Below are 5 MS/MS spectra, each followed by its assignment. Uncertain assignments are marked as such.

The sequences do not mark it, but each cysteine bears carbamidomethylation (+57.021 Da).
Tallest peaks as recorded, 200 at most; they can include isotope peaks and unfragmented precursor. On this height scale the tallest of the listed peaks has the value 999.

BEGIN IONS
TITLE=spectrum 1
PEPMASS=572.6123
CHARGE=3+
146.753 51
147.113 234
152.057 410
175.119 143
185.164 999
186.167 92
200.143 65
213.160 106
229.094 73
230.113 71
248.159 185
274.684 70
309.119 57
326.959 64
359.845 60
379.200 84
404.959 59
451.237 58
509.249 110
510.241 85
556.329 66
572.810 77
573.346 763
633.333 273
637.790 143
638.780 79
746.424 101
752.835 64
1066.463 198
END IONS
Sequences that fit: {"LVTQHAANQQDMMTK": "very strong, 98%"}
Matched intensity: 51%
Interpreted peaks:
y1	147.113
y2	248.159
y3	379.200
y4	510.241
y9	1066.463
y11 2+	637.790
b2	213.160
b6-NH3	633.333
a2	185.164
internal TQ	230.113
a2 13C	186.167

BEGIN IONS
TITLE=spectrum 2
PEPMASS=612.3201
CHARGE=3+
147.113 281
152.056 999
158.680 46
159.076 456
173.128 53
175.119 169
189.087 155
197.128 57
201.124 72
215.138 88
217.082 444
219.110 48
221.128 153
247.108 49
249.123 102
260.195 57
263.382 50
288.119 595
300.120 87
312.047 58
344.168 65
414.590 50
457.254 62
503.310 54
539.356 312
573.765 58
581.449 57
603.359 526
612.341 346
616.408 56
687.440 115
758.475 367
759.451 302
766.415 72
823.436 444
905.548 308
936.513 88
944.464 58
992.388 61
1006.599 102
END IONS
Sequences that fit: no confident match

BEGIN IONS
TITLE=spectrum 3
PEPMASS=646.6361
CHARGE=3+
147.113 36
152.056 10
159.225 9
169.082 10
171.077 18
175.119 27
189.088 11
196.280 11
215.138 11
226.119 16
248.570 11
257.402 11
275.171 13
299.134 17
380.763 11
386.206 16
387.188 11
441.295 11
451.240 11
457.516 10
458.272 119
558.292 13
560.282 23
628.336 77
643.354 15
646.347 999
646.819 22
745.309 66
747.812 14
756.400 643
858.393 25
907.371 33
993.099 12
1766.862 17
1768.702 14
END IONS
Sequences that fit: unknown

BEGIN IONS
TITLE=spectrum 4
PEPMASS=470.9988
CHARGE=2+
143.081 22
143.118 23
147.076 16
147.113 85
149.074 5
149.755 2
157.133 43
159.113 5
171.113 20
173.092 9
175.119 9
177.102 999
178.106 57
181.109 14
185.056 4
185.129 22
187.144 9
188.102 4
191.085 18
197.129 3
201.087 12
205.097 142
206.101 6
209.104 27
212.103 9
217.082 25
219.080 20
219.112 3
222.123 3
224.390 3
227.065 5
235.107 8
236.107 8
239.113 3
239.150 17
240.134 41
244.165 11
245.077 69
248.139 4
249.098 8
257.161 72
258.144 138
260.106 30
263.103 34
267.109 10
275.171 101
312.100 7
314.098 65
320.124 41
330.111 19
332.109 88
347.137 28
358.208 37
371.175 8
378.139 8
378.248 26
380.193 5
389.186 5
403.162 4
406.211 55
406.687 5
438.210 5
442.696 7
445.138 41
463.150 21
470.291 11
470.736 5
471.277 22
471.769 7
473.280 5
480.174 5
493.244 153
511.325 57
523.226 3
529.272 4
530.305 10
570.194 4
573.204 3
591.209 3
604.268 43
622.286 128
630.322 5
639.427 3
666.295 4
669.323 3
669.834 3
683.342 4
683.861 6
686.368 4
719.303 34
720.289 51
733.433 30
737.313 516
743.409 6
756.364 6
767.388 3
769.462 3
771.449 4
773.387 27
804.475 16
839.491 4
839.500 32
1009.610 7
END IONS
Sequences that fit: none found

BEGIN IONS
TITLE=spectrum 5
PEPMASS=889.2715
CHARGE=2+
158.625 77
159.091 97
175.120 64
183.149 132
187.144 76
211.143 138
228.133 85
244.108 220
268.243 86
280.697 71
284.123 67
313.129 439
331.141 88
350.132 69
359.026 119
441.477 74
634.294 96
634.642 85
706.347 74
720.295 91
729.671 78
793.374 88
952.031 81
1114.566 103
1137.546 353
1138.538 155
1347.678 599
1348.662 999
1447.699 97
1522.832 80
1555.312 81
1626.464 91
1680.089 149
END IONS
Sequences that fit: no peptide assigned

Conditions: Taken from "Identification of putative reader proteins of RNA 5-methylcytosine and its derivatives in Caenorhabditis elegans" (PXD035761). The sample comes from Caenorhabditis elegans. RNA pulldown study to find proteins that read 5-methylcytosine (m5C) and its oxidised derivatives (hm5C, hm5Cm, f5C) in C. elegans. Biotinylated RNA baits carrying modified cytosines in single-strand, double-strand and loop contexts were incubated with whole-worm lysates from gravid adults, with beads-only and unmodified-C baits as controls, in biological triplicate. Digestion protease: trypsin. Instrument for these spectra: Q Exactive. Multiply charged fragments may be listed at their singly charged m/z, since the data were charge-deconvoluted.